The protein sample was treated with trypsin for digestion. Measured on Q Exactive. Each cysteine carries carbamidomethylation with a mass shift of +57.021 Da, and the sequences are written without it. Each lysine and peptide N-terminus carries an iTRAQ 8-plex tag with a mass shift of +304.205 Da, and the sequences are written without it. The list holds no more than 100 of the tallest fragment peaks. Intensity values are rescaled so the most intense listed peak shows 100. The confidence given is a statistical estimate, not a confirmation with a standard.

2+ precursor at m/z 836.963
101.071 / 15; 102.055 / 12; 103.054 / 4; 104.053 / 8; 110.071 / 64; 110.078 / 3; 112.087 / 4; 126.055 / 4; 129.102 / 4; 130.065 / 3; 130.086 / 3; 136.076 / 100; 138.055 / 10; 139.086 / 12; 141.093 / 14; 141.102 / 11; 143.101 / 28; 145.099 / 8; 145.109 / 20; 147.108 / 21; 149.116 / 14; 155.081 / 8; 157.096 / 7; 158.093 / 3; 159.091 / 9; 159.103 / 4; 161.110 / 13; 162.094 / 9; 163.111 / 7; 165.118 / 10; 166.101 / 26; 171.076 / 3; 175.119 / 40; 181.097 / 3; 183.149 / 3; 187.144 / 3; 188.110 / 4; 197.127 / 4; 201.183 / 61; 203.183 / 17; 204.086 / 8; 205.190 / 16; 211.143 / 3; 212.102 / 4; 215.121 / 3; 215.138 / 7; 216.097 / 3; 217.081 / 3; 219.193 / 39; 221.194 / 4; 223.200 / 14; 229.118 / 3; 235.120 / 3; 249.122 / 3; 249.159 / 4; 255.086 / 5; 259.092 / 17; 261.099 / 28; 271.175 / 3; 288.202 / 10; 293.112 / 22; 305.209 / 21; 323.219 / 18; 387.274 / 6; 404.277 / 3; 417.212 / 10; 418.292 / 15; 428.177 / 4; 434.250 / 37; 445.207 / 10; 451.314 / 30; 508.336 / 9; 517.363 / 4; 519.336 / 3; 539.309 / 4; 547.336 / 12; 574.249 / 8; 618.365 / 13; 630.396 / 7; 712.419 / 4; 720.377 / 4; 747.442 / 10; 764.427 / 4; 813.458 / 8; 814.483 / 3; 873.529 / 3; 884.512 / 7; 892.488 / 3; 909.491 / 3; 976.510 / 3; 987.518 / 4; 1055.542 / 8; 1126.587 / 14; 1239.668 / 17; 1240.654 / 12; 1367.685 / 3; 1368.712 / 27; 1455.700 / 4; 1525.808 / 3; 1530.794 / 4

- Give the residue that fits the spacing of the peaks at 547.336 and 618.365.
  The residue matching the gap of 71.029 is alanine (A), residue mass 71.037.

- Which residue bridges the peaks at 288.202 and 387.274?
  A difference of 99.072 is observed; it matches valine (V), residue mass 99.068.

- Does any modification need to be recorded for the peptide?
  Negative.

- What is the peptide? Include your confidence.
  ELAYQTFEVLR
Probability: 99%
Could also be: none close

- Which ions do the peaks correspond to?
  101.071: Imm-Q
102.055: Imm-E
112.087: Imm-R-NH3
136.076: Imm-Y
158.093: y1-NH3
175.119: y1
271.175: y2-NH3
288.202: y2
305.209: cleaved tag
387.274: y3
434.250: b1
519.336: a2
547.336: b2
618.365: b3
764.427: y6
892.488: y7
909.491: b5
1055.542: y8
1126.587: y9
1239.668: y10
1368.712: b9-NH3